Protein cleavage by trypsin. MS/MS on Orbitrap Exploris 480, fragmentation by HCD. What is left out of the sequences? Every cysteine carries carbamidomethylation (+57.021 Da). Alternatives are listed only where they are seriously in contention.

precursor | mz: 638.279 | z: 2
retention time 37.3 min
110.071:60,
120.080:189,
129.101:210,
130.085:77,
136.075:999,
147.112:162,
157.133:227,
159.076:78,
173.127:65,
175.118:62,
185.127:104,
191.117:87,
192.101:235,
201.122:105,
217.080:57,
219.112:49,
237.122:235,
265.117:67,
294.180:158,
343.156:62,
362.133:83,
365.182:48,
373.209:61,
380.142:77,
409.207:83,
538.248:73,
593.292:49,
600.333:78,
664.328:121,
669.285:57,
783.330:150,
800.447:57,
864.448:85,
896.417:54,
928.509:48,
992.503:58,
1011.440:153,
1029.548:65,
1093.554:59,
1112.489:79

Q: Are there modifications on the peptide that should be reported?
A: Nope.

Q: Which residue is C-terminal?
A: Lysine, symbol K.

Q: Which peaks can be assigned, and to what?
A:
147.112 → y1
294.180 → y2
409.207 → y3
538.248 → y4
669.285 → y5
783.330 → y6
896.417 → y7
1011.440 → y8
1112.489 → y9
265.117 → b2
380.142 → b3
129.101 → y1-H2O
130.085 → y1-NH3
362.133 → b3-H2O
237.122 → a2
217.080 → int. TD
120.080 → immonium F
136.075 → immonium Y

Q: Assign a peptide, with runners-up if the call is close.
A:
1. YTDINMEDFK (confidence 0.99)

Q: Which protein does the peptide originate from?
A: DNA topoisomerase 2-binding protein 1 (TOPBP1, Q92547), residues 187 to 196.

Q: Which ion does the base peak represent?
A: Assignment for m/z 136.075: immonium Y, i.e. the immonium ion of tyrosine.